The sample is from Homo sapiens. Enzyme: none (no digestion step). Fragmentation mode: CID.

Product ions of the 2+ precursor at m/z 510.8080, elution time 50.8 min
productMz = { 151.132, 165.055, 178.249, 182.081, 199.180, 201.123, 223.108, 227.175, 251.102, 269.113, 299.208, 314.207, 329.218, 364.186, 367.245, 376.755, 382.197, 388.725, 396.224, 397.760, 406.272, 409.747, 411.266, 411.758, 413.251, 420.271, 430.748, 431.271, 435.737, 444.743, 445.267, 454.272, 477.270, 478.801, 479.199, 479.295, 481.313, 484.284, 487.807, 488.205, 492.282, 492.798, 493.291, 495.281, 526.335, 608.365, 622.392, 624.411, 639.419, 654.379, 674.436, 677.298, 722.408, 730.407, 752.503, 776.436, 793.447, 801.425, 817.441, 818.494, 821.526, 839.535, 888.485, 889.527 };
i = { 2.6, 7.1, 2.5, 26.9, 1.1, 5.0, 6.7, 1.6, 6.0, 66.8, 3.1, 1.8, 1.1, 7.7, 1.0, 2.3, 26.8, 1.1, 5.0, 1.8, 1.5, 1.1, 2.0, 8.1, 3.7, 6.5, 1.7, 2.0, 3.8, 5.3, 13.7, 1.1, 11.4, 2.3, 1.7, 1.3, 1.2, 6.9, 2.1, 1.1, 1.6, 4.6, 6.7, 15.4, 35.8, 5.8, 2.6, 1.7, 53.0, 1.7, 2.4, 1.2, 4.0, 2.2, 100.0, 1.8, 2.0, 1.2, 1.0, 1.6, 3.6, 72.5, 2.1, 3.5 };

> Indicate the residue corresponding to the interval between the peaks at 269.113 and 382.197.
That is a gap of 113.084, so it matches leucine or isoleucine (L/I) (residue mass 113.084).

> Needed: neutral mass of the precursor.
Computed: 1019.601 Da. Method: (m/z − 1.00728) × 2.

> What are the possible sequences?
KVANIILSY
P(correct): 99%
Close rivals: nothing close

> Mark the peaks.
mz,ion
752.50,b7
839.54,b8
269.11,y2
639.42,b6
526.34,b5
182.08,y1
382.20,y3
495.28,y4
477.27,y4-H2O
411.76,b8-NH3++
364.19,y3-H2O
420.27,b8++
251.10,y2-H2O
608.37,y5
396.22,b4-NH3
201.12,int. LS
722.41,y6
413.25,b4
821.53,b8-H2O
299.21,b3
622.39,b6-NH3
376.76,b7++
411.27,b8-H2O++
793.45,y7
314.21,int. ILS
227.18,int. II
199.18,int. II-CO

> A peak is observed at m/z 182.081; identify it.
Peak at m/z 182.081, assigned y1: the last residue (Y), charge 1+.

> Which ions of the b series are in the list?
b3, b4, b5, b6, b7 and b8.